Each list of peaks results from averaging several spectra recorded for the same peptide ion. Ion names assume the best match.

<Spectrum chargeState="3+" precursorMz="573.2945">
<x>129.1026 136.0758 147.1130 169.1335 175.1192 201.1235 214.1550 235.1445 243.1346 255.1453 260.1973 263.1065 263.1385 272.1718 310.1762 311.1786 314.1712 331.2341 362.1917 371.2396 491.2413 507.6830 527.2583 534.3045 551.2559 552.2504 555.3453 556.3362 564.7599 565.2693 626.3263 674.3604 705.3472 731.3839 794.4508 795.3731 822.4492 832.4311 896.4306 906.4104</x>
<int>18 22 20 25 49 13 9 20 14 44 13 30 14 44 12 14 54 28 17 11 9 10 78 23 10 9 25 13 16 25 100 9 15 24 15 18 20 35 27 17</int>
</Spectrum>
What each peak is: 175.1192 y1 +R, 272.1718 y2 +P, 371.2396 y3 +V, 534.3045 y4 +Y, 896.4306 y8, 527.2583 b5, 626.3263 b6 +V, 362.1917 b7++ +P, 822.4492 b8 +V, 255.1453 y2-NH3, 674.3604 y6-CH4SO, 731.3839 y7-CH4SO, 832.4311 y8-CH4SO, 794.4508 a8, 201.1235 internal VT, 235.1445 internal YV-CO, 263.1385 internal YV, 136.0758 imm Y
Plausible peptides:
1. RPGTDVPVTGGM[Oxidation]YVPR | near certain
Modified residues: oxidation on M12; Formula: C74H120N22O23S; Monoisotopic mass: 1716.8617 Da; Cleavages seen: 8 of 15

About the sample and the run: The specimen is from Escherichia coli. Ions fragmented via HCD.